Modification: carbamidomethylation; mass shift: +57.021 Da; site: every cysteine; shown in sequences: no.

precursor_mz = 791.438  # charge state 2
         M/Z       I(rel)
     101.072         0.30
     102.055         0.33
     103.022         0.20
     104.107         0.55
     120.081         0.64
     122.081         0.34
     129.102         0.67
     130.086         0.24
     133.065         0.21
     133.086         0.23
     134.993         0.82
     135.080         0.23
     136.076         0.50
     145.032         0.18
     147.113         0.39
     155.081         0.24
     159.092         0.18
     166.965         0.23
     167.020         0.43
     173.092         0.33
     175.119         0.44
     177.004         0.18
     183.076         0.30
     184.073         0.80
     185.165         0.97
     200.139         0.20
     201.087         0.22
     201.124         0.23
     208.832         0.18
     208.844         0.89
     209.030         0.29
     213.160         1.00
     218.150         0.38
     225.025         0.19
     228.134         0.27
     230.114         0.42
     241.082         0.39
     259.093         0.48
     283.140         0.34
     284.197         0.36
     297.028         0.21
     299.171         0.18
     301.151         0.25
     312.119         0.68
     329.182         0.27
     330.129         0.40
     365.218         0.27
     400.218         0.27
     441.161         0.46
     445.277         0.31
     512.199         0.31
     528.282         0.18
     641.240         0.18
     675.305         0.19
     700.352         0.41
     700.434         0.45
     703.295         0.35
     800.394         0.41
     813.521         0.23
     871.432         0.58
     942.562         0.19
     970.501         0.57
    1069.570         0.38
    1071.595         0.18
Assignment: LVATQVVAGTNYFAK, 99%
Modifications: none
Molecular formula: C73H116N18O21
Backbone bonds with an ion: 10 of 14
Neutral mass: 1580.861 Da
Identified fragments: Q immonium 101.072, F immonium 120.081, y1-H2O 129.102, y1-NH3 130.086, Y immonium 136.076, y1 147.113, a2 185.165, y2-H2O 200.139, y2-NH3 201.124, b2 213.160, y2 218.150, int. VAG 228.134, int. AGT 230.114, int. ATQ-H2O 283.140, b3 284.197, int. ATQ 301.151, int. TQV 329.182, y3 365.218, int. VATQ 400.218, y4 528.282, y7 800.394, y8 871.432, y9 970.501, y10 1069.570

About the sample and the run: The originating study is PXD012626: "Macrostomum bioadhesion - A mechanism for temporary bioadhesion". The sample is from Macrostomum lignano. Sample details: strain: DV1. Digestion enzyme: trypsin. These are HCD spectra acquired on Q Exactive.